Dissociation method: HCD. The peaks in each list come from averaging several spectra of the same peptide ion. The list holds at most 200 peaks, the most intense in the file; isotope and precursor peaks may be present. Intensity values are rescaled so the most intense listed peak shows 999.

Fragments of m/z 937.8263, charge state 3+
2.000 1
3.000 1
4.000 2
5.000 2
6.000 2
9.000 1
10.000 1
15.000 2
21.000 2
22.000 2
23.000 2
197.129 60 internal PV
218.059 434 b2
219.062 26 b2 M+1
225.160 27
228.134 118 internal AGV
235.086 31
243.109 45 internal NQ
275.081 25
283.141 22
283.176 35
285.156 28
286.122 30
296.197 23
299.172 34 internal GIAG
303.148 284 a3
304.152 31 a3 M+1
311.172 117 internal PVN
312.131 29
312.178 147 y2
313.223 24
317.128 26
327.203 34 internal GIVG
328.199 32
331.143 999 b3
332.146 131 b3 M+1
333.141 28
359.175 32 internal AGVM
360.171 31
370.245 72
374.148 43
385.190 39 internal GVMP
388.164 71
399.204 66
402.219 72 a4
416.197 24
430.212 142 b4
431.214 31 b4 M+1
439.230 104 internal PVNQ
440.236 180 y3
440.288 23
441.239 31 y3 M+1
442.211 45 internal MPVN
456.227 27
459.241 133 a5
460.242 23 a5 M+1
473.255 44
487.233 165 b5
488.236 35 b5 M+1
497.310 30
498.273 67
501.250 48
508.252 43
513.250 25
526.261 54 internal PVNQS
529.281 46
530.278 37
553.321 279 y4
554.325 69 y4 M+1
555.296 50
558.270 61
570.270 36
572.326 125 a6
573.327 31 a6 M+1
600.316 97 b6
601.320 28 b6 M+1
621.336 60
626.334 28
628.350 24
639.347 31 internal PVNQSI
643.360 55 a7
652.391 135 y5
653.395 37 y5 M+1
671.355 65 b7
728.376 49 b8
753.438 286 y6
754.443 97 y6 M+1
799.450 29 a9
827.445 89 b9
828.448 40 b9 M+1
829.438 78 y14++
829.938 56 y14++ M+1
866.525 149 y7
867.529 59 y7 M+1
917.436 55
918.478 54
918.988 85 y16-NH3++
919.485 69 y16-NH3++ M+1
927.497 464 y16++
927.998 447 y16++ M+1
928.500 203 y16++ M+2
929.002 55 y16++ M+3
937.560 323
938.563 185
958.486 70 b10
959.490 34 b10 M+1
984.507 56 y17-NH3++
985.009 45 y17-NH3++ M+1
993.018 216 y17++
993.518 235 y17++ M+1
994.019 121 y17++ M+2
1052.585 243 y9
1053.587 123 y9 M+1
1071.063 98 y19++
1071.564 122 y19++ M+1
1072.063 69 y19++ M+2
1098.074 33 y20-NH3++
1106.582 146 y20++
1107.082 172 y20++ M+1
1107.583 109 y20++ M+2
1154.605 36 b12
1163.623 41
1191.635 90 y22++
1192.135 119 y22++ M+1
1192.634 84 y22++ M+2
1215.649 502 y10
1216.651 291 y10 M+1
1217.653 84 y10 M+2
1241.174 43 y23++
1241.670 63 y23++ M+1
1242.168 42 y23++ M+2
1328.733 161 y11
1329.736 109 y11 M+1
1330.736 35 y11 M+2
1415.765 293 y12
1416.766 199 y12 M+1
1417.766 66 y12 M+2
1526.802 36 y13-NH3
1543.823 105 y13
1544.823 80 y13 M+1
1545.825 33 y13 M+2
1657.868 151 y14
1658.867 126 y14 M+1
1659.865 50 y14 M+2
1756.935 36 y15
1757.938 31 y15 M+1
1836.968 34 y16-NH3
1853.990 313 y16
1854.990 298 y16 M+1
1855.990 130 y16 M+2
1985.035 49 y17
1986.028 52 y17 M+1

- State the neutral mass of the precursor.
  The value is 2810.457 Da, the product of (m/z − 1.00728) and 3.

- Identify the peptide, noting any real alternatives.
  C(+57.02)GIVGIAGVMPVNQSIYDALTVLQHR, probability 99%

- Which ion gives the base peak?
  The ion at m/z 331.143 is b3, corresponding to the first 3 residues (CGI), charge 1+.

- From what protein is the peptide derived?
  Amidophosphoribosyltransferase (purF, P0AG16), residues 2 to 27.

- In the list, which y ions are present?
  y2, y3, y4, y5, y6, y7, y9, y10, y11, y12, y13, y14, y15, y16, y17, y19, y20, y22 and y23.

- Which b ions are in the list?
  b2, b3, b4, b5, b6, b7, b8, b9, b10 and b12.